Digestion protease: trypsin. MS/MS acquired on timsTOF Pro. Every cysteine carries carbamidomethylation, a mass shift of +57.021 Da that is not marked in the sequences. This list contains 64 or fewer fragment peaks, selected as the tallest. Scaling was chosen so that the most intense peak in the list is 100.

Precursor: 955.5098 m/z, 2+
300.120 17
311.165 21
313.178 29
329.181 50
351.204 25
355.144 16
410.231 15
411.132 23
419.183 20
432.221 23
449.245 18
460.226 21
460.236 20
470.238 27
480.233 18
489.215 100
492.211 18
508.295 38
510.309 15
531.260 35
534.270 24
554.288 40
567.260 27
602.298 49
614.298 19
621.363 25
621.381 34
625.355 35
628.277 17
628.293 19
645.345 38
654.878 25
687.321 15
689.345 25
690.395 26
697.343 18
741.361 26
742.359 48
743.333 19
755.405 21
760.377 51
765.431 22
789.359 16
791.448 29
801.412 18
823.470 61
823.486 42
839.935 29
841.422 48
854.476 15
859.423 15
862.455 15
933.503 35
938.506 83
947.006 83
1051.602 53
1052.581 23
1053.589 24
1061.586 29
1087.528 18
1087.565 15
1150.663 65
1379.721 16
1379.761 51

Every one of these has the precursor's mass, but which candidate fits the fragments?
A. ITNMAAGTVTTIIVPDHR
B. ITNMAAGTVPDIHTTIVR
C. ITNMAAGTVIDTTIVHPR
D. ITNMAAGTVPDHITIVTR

Answer C: ITNMAAGTVIDTTIVHPR.

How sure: secure
Peak identities: b3+ at 329.18, b4+ at 460.23, y4+ at 508.30, b5+ at 531.26, b6+ at 602.30, y5+ at 621.38, y12++ at 654.88, y13++ at 690.40, b8-H2O+ at 742.36, b8-NH3+ at 743.33, b8+ at 760.38, y7+ at 823.49, y16-NH3++ at 839.94, b9-H2O+ at 841.42, b9+ at 859.42, y8+ at 938.51, parent-NH3++ at 947.01, y9+ at 1051.60, b11+ at 1087.53, y10+ at 1150.66, y13+ at 1379.76